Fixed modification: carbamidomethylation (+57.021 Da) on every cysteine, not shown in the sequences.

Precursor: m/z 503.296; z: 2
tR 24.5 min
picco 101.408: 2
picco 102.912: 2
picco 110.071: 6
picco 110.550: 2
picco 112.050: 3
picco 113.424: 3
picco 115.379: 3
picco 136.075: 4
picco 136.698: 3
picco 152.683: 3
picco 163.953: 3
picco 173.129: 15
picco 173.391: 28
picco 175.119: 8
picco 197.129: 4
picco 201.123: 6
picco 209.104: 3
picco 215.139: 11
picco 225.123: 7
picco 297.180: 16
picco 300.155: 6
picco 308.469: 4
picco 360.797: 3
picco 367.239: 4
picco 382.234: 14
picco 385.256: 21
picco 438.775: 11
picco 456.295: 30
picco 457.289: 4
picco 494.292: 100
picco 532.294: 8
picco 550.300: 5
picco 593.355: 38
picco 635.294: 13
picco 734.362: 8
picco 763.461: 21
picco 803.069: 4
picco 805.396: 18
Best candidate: ELGLHAPIR (prob. 99%)
Share of listed intensity explained: 69%; Cleavages seen: 7 of 8; Organism: Ferrimicrobium acidiphilum; Peptide ends: one end was not made by the enzyme
Peak assignments:
494.29 → parent-H2O²⁺
593.36 → y5
456.30 → y4
385.26 → y3
763.46 → y7
297.18 → y5²⁺
382.23 → y7²⁺
215.14 → a2
438.78 → y8²⁺
532.29 → b5-H2O
175.12 → y1
225.12 → b2-H2O
300.16 → b3
110.07 → immonium H
550.30 → b5
209.10 → int(HA)

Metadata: Sample from Ferrimicrobium acidiphilum DSM 19497. Conditions of this sample: run type: fraction series; strain: DSM 19497; material: cells; fraction: basic reverse phase fraction 08. enzyme=trypsin. Instrument used: Orbitrap Fusion. Fragmentation used: HCD.